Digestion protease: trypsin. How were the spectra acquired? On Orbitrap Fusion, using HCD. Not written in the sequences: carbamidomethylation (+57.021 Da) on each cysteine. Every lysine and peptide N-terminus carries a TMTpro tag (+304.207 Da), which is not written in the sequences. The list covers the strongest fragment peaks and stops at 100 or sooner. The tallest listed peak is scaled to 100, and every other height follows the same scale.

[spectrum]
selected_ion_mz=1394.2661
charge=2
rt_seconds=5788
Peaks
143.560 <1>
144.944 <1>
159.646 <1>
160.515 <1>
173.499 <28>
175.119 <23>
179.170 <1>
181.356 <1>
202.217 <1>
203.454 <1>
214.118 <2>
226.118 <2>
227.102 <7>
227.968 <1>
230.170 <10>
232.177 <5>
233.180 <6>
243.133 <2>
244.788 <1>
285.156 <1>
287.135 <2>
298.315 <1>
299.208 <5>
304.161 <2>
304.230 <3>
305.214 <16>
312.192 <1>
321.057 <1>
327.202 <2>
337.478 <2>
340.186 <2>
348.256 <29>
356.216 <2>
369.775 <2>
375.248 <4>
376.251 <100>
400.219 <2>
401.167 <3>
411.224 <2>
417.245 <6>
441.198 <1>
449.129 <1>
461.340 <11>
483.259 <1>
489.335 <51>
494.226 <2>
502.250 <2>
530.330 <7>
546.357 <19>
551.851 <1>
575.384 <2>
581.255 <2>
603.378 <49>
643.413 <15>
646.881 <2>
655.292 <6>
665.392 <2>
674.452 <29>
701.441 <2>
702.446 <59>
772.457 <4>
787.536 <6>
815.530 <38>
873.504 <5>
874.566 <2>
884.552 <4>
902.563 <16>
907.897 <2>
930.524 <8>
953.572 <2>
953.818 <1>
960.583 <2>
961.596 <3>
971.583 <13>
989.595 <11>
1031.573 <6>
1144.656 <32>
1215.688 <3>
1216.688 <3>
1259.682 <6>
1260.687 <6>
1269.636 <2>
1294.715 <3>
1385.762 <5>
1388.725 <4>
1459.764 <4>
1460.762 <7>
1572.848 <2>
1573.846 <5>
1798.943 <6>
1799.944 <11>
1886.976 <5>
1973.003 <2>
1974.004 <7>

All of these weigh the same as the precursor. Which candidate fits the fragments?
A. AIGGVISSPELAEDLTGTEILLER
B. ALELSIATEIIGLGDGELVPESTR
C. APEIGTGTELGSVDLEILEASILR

Which one? A, AIGGVISSPELAEDLTGTEILLER.

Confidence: firm
Annotation: b1 = 376.251, b5 = 702.446, b2 = 489.335, b4 = 603.378, b6 = 815.530, y10 = 1144.656, a1 = 348.256, a5 = 674.452, y1 = 175.119, b3 = 546.357, whole tag = 305.214, b7 = 902.563, y5 = 643.413, b8-H2O = 971.583, y16 iso1 = 1799.944, b8 = 989.595, a2 = 461.340, y8 = 930.524, y4 = 530.330, y13 iso1 = 1460.762, int PE = 227.102, y9 = 1031.573, y16 = 1798.943, y11 iso1 = 1260.687, a6 = 787.536, y11 = 1259.682, int PELAED = 655.292, y3 = 417.245, y7 = 873.504, p-NH3^2+ = 1385.762, y12 = 1388.725, y13 = 1459.764, b7-H2O = 884.552, y6 = 772.457, a8 = 961.596, int SSPE = 401.167, b10 iso1 = 1216.688, b10 = 1215.688, y2 = 304.161, int IGGV = 327.202, int PEL = 340.186, y2-NH3 = 287.135, int GGV = 214.118, a4 = 575.384, y18 = 1973.003, int PELA = 411.224, a7 = 874.566, y14 = 1572.848, int EL = 243.133, y3-NH3 = 400.219, int EIL = 356.216